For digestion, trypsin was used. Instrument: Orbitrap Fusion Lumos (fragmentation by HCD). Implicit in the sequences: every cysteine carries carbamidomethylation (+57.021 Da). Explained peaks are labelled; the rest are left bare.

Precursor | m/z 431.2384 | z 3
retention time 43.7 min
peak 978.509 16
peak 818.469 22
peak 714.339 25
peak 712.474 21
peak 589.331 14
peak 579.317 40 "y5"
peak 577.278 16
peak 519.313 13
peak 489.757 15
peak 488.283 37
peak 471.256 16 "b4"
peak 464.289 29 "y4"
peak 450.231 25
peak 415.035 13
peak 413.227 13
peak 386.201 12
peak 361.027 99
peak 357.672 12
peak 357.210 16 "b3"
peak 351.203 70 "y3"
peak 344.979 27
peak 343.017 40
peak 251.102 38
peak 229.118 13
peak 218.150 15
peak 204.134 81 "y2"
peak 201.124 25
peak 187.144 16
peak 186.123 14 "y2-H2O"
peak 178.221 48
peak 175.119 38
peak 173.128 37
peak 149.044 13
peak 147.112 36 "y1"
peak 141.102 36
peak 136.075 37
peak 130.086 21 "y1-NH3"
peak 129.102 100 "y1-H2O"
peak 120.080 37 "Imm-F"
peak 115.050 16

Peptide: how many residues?
Residues: 10.

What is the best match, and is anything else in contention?
1) KLDNK[+114.0429]DLFGK (85%)
2) K[+114.0429]LDNKDLFGK (15%)
The fragments leave the site open.